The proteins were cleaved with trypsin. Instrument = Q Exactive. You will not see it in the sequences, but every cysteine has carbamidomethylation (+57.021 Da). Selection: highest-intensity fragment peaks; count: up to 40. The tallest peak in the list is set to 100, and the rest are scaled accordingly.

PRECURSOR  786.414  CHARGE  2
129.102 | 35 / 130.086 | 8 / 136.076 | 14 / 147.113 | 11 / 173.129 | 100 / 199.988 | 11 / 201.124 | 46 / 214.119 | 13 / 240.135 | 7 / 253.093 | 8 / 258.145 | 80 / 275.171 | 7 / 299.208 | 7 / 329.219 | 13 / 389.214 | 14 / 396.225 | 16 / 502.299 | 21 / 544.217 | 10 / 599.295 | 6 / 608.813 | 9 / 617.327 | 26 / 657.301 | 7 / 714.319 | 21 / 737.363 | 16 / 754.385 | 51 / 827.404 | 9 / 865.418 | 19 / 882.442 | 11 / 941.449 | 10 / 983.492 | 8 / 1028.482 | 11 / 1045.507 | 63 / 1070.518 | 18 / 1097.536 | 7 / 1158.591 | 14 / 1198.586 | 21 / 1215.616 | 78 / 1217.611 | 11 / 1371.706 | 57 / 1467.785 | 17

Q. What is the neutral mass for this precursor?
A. Mass (neutral) 1570.813 Da, computed as (m/z − 1.00728) × 2.

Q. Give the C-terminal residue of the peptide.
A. K, that is, lysine.

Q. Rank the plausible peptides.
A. SIGVGLYQHDLNQK
Confidence in the match: 0.99

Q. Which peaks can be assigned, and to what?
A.
mz,ion
129.102,y1-18
130.086,y1-17
136.076,imm Y
147.113,y1
173.129,a2
201.124,b2
214.119,internal GVG
240.135,b3-18
253.093,internal HD
258.145,b3
275.171,y2
389.214,y3
396.225,b5-18
502.299,y4
544.217,internal YQHD
617.327,y5
737.363,y6-17
754.385,y6
865.418,y7-17
882.442,y7
1028.482,y8-17
1045.507,y8
1070.518,b10
1158.591,y9
1198.586,y10-17
1215.616,y10
1371.706,y12

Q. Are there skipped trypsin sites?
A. There are none.

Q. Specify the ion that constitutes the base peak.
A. The ion observed at m/z 173.129 is a2. It represents the first 2 residues (SI), charge 1+, minus CO.

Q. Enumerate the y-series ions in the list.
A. y1, y2, y3, y4, y5, y6, y7, y8, y9, y10 and y12.